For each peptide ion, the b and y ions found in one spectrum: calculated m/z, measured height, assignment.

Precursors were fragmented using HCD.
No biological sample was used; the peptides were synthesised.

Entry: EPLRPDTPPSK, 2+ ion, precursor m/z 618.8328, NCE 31
147.113=23[y(1)]  227.103=3[b(2)]  234.145=3[y(2)]  331.198=33[y(3)]  428.250=85[y(4)]  453.738=10[b(8)++]  496.288=11[b(4)]  502.264=8[b(9)++]  529.298=80[y(5)]  554.311=66[y(10)++]
708.367=100[b(6)]  741.378=21[y(7)]  809.415=75[b(7)]  897.479=3[y(8)]  1090.553=17[b(10)]

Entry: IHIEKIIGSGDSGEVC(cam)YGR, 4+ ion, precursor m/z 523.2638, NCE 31
175.119=10[y(1)]  198.106=1[y(3)++]  232.140=16[y(2)]  251.150=34[b(2)]  278.121=11[y(4)++]  327.655=8[y(5)++]  364.234=11[b(3)]  395.204=51[y(3)]  493.277=5[b(4)]  555.234=100[y(4)]
582.325=7[b(11)++]  620.305=1[b(17)+++]  621.372=3[b(5)]  625.841=4[b(12)++]  654.303=31[y(5)]  718.873=16[b(14)++]  734.456=5[b(6)]  783.345=2[y(6)]  847.540=5[b(7)]  904.561=1[b(8)]
991.594=1[b(9)]  1163.642=1[b(11)]  1307.695=1[b(13)]

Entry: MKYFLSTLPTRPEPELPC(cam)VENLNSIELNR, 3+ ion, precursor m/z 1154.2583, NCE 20
175.119=8[y(1)]  260.143=29[b(2)]  289.162=6[y(2)]  402.246=8[y(3)]  423.206=21[b(3)]  531.289=18[y(4)]  570.274=17[b(4)]  683.359=35[b(5)]  731.405=11[y(6)]  770.391=17[b(6)]
779.388=47[y(13)++]  782.913=11[b(13)++]  835.930=8[y(14)++]  845.448=15[y(7)]  871.438=13[b(7)]  895.961=9[b(15)++]  948.978=15[y(16)++]  952.503=54[b(16)++]  958.532=7[y(8)]  984.522=69[b(8)]
1062.026=11[y(18)++]  1072.575=15[y(9)]  1130.579=22[b(19)++]  1195.100=8[b(20)++]  1201.617=21[y(10)]  1239.126=100[y(21)++]  1295.668=19[y(22)++]  1308.664=9[b(22)++]  1389.708=49[y(24)++]  1446.250=21[y(25)++]
1519.784=16[y(26)++]  1557.769=26[y(13)]  1564.819=8[b(13)]  1601.316=17[y(27)++]  1903.999=9[b(16)]

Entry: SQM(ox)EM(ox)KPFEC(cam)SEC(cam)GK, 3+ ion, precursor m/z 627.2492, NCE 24
147.113=1[y(1)]  204.134=2[y(2)]  216.098=38[b(2)]  363.133=5[b(3)]  364.165=3[y(3)]  370.639=3[y(6)++]  384.157=1[b(6)++]  432.683=1[b(7)++]  435.160=1[y(7)++]  493.208=2[y(4)]
506.217=2[b(8)++]  557.221=9[y(9)++]  570.739=3[b(9)++]  580.240=6[y(5)]  639.211=3[b(5)]  650.754=1[b(10)++]  694.786=13[y(11)++]  740.270=10[y(6)]  758.791=1[b(12)++]  759.307=24[y(12)++]
767.306=2[b(6)]  832.825=100[y(13)++]  869.313=6[y(7)]  1011.427=1[b(8)]  1016.381=2[y(8)]  1113.434=5[y(9)]

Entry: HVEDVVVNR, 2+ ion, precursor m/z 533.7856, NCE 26
175.119=5[y(1)]  237.135=100[b(2)]  289.162=3[y(2)]  340.174=1[b(6)++]  366.177=7[b(3)]  388.230=5[y(3)]  389.708=1[b(7)++]  465.256=1[y(8)++]  481.204=10[b(4)]  487.299=9[y(4)]
580.273=6[b(5)]  586.367=14[y(5)]  679.341=4[b(6)]  701.394=12[y(6)]  778.409=2[b(7)]  830.437=84[y(7)]  892.452=1[b(8)]  929.505=27[y(8)]

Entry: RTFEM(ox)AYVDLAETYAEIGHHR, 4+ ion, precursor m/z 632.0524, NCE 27
175.119=13[y(1)]  225.122=4[y(3)++]  267.637=2[b(4)++]  312.178=10[y(2)]  341.155=36[b(5)++]  376.673=17[b(6)++]  405.224=7[b(3)]  410.215=3[y(7)++]  449.237=5[y(3)]  458.205=10[b(7)++]
491.746=5[y(8)++]  506.258=12[y(4)]  507.739=6[b(8)++]  534.267=14[b(4)]  537.602=2[y(14)+++]  542.270=15[y(9)++]  565.253=9[b(9)++]  606.791=24[y(10)++]  619.342=11[y(5)]  642.310=55[y(11)++]
681.302=26[b(5)]  698.852=24[y(12)++]  748.385=10[y(6)]  752.340=80[b(6)]  756.365=100[y(13)++]  772.359=3[b(13)++]  805.900=72[y(14)++]  819.422=16[y(7)]  887.431=15[y(15)++]  915.403=34[b(7)]
922.950=7[y(16)++]  982.485=10[y(8)]  1014.471=3[b(8)]  1083.533=9[y(9)]  1129.498=18[b(9)]  1212.576=5[y(10)]  1283.613=4[y(11)]

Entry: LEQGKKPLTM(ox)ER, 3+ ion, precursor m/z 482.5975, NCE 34
175.119=15[y(1)]  243.134=44[b(2)]  304.162=5[y(2)]  371.193=4[b(3)]  381.694=24[y(6)++]  428.214=4[b(4)]  445.742=14[y(7)++]  451.197=6[y(3)]  509.789=3[y(8)++]  538.300=37[y(9)++]
552.245=27[y(4)]  602.329=54[y(10)++]  665.329=11[y(5)]  666.851=47[y(11)++]  762.381=100[y(6)]  890.476=16[y(7)]

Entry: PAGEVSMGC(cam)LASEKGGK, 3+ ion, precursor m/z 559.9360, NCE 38
131.081=2[y(3)++]  147.113=10[y(1)]  169.097=34[b(2)]  204.134=10[y(2)]  226.119=25[b(3)]  261.156=57[y(3)]  303.166=2[y(6)++]  338.685=5[y(7)++]  355.161=70[b(4)]  389.251=53[y(4)]
395.227=2[y(8)++]  454.230=27[b(5)]  475.242=2[y(9)++]  503.753=4[y(10)++]  518.293=21[y(5)]  541.262=46[b(6)]  569.273=4[y(11)++]  605.325=75[y(6)]  612.789=6[y(12)++]  672.302=7[b(7)]
676.362=100[y(7)]  729.324=8[b(8)]  789.446=41[y(8)]  889.354=6[b(9)]  949.477=11[y(9)]  1006.499=32[y(10)]  1137.539=7[y(11)]  1224.571=11[y(12)]